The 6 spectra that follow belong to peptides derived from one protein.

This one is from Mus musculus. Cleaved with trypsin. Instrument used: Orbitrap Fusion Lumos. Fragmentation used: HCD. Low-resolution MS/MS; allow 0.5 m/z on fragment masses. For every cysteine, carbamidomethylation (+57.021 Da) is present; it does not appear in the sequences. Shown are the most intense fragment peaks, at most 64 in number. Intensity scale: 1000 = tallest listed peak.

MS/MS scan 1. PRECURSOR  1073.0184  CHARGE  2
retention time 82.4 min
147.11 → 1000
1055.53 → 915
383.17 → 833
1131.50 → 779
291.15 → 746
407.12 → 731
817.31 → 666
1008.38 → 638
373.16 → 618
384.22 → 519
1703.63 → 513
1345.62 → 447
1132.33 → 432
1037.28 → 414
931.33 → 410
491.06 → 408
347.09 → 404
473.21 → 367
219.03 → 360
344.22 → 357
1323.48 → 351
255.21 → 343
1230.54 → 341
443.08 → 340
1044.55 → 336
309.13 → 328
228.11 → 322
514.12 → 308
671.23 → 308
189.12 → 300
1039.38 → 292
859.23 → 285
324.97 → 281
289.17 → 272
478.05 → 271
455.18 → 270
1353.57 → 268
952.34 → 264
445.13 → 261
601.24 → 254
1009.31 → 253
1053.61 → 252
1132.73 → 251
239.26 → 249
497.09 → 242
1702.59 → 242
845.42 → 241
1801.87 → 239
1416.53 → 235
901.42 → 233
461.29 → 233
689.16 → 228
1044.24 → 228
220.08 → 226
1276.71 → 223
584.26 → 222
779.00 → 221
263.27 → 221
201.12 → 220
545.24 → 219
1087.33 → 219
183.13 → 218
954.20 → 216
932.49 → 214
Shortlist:
#1 SQQVAQSADVSLNPCSTPQK, 0.98
Annotated peaks: 147.11 y1 | 344.22 b3 | 443.08 b4 | 455.18 y4-H2O | 473.21 y4 | 497.09 b5-NH3 | 514.12 b5 | 817.31 y7 | 901.42 y17 2+ | 931.33 y8 | 932.49 y8 M+1 | 1044.55 y9 | 1131.50 y10 | 1132.33 y10 M+1 | 1230.54 y11 | 1345.62 y12 | 1416.53 y13 | 1801.87 y17

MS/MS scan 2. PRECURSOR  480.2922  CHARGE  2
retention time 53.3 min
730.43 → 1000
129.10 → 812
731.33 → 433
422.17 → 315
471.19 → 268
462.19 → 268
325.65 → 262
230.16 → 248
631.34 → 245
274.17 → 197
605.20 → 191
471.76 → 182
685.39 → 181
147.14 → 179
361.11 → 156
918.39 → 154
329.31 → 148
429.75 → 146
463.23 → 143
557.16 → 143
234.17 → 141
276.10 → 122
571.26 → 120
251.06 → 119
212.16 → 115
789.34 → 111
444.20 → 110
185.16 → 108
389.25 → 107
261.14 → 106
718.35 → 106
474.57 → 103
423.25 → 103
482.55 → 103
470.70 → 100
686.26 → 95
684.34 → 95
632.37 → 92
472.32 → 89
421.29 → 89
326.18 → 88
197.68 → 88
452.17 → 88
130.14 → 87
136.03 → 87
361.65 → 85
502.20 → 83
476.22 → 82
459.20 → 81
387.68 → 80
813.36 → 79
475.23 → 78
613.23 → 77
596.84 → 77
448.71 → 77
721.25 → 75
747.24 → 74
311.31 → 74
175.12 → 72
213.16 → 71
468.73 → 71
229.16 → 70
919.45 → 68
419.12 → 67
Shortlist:
#1 TKVELIEK, 0.99
Annotated peaks: 129.10 y1-H2O | 147.14 y1 | 212.16 b2-H2O | 230.16 b2 | 276.10 y2 | 311.31 b3-H2O | 329.31 b3 | 389.25 y3 | 429.75 y7 2+ | 471.19 precursor-H2O 2+ | 502.20 y4 | 571.26 b5 | 613.23 y5-H2O | 631.34 y5 | 632.37 y5 M+1 | 684.34 b6 | 730.43 y6 | 731.33 y6 M+1 | 813.36 b7

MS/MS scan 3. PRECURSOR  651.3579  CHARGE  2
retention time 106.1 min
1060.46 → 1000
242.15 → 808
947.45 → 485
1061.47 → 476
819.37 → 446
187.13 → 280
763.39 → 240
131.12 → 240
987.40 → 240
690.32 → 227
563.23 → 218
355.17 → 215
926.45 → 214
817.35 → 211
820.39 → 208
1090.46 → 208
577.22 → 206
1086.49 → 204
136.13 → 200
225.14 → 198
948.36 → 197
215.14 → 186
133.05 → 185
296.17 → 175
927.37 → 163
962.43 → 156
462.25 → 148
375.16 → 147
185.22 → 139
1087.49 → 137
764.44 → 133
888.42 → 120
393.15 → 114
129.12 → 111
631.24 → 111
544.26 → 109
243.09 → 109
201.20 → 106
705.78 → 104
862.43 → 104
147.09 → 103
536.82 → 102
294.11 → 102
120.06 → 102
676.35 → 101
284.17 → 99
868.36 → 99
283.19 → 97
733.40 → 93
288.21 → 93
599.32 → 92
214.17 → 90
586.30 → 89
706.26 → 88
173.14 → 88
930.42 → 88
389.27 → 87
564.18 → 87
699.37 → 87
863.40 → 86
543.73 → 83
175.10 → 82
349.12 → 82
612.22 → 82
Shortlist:
#1 LQLQELDLSSR, 0.99
Annotated peaks: 175.10 y1 | 214.17 a2 | 225.14 b2-NH3 | 242.15 b2 | 349.12 y3 | 355.17 b3 | 462.25 y4 | 577.22 y5 | 612.22 b5 | 690.32 y6 | 819.37 y7 | 820.39 y7 M+1 | 930.42 y8-NH3 | 947.45 y8 | 948.36 y8 M+1 | 1060.46 y9 | 1061.47 y9 M+1

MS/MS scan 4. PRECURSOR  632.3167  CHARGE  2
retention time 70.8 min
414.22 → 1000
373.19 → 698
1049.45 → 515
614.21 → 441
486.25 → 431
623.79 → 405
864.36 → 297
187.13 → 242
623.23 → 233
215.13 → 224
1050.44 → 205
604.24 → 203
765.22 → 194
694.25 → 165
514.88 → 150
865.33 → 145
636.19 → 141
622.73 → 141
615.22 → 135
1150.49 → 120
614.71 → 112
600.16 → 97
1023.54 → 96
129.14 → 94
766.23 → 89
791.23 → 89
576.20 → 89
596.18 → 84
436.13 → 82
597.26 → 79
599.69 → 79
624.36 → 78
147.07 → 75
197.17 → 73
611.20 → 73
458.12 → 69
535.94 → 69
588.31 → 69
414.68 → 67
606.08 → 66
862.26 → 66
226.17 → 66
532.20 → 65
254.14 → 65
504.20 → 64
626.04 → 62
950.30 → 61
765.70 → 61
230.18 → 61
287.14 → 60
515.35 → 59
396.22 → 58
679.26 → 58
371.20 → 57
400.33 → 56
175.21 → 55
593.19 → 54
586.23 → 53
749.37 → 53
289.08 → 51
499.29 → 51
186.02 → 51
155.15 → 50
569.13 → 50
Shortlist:
#1 LTGQVESLECK, 0.99
Annotated peaks: 129.14 y1-H2O | 147.07 y1 | 187.13 a2 | 197.17 b2-H2O | 215.13 b2 | 254.14 b3-H2O | 289.08 y2-H2O | 436.13 y3 | 499.29 b5 | 532.20 y4-NH3 | 576.20 y10 2+ | 611.20 b6-NH3 | 623.23 precursor-H2O 2+ | 636.19 y5 | 765.22 y6 | 864.36 y7 | 865.33 y7 M+1 | 1049.45 y9 | 1050.44 y9 M+1 | 1150.49 y10

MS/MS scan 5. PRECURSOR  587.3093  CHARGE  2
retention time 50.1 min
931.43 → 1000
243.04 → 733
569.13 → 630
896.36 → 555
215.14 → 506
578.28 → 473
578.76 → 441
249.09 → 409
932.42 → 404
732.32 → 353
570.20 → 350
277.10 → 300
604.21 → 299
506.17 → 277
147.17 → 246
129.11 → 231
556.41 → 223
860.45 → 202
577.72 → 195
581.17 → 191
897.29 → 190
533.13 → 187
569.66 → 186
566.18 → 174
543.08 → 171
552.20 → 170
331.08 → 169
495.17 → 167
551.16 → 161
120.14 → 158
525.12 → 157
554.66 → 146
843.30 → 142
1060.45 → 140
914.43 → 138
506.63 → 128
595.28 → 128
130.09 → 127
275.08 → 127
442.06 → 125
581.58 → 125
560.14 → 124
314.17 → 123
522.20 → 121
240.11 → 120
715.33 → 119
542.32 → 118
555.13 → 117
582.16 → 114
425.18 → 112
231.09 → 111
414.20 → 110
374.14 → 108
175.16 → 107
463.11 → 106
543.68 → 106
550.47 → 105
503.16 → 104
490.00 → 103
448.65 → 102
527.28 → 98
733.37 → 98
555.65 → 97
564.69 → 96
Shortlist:
#1 LEAQQTEVQK, 0.99
Annotated peaks: 147.17 y1 | 215.14 a2 | 243.04 b2 | 275.08 y2 | 314.17 b3 | 374.14 y3 | 414.20 a4 | 425.18 b4-NH3 | 442.06 b4 | 503.16 y4 | 552.20 b5-H2O | 578.28 precursor-H2O 2+ | 604.21 y5 | 715.33 y6-NH3 | 732.32 y6 | 733.37 y6 M+1 | 860.45 y7 | 914.43 y8-NH3 | 931.43 y8 | 932.42 y8 M+1 | 1060.45 y9

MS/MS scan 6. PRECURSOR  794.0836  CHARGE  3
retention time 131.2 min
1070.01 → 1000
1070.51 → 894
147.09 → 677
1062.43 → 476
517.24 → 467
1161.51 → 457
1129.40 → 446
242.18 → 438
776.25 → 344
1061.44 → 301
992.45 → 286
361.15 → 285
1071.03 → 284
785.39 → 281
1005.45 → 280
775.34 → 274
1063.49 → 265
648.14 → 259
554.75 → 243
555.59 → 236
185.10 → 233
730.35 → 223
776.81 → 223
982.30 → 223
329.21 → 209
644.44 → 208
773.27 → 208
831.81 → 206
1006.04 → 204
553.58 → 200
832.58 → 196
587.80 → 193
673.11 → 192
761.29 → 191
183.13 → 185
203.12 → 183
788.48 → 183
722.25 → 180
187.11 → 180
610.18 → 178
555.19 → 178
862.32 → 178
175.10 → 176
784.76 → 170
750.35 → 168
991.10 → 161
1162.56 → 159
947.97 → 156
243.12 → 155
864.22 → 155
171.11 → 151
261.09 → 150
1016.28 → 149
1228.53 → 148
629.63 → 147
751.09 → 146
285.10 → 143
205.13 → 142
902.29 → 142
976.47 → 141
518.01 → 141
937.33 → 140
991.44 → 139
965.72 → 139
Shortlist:
#1 LQEDAAVHQNIVAETLATLESK, 0.99
Annotated peaks: 147.09 y1 | 242.18 b2 | 610.18 b6-H2O or b11 2+ | 648.14 y6 | 761.29 y7 | 862.32 y8 | 864.22 b8 | 902.29 b17 2+ | 947.97 y18 2+ | 991.44 y9 | 992.45 b9 | 1005.45 y19 2+ | 1062.43 y10 | 1063.49 y10 M+1 | 1070.01 y20 2+ | 1161.51 y11 | 1162.56 y11 M+1

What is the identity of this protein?
LEK1 (Cenpf, Q155P7).